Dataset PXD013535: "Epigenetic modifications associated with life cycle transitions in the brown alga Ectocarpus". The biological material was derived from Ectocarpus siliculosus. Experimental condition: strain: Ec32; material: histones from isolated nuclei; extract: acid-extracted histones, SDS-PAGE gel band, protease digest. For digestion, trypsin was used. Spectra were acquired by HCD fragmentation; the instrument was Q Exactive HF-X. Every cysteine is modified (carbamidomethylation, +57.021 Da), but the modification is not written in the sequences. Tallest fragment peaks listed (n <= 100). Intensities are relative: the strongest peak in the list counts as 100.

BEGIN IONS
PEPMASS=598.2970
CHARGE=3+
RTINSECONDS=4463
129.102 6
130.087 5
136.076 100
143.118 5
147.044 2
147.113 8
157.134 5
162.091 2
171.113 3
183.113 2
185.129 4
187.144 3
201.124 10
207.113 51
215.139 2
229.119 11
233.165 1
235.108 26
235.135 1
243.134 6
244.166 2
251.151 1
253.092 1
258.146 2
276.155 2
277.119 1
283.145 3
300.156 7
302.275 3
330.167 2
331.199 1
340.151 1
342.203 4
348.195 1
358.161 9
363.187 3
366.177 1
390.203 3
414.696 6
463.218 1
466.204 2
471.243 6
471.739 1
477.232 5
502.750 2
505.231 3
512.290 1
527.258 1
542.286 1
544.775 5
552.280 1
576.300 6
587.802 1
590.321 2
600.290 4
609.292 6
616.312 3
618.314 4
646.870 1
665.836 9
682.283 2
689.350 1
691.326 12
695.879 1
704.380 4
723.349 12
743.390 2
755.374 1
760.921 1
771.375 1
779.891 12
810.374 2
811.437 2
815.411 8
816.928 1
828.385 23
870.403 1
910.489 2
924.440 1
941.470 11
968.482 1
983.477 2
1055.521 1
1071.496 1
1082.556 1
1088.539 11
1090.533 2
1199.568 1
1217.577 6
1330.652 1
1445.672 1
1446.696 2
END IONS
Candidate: YALDLEFLHDVNSEK (99%)
PTMs: none | Formula: C81H121N19O27 | Calculated monoisotopic mass: 1791.8679 Da | Precursor error: +0.7 ppm | Cleavages seen: 14 of 14 | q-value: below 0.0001 | Organism: Ectocarpus siliculosus
Annotated peaks: 147.113 is y1, 276.155 is y2, 363.187 is y3, 477.232 is y4, 691.326 is y6, 828.385 is y7, 414.696 is y7++, 941.470 is y8, 471.243 is y8++, 1088.539 is y9, 544.775 is y9++, 665.836 is y11++, 723.349 is y12++, 779.891 is y13++, 815.411 is y14++, 235.108 is b2, 348.195 is b3, 463.218 is b4, 576.300 is b5, 1217.577 is b10, 609.292 is b10++, 129.102 is y1-H2O, 130.087 is y1-NH3, 258.146 is y2-H2O, 810.374 is y7-H2O, 924.440 is y8-NH3, 771.375 is y13-NH3++, 1199.568 is b10-H2O, 600.290 is b10-H2O++, 207.113 is a2, 157.134 is internal-AL-CO, 185.129 is internal-AL, 201.124 is internal-LD-CO, 215.139 is internal-LE-CO, 229.119 is internal-LD, 243.134 is internal-LE, 251.151 is internal-LH, 253.092 is internal-HD, 277.119 is internal-EF, 300.156 is internal-ALD, 340.151 is internal-DLE-H2O, 342.203 is internal-LDL, 358.161 is internal-DLE, 366.177 is internal-LHD, 390.203 is internal-LEF, 466.204 is internal-HDVN, 505.231 is internal-DLEF, 527.258 is internal-EFLH, 136.076 is Y immonium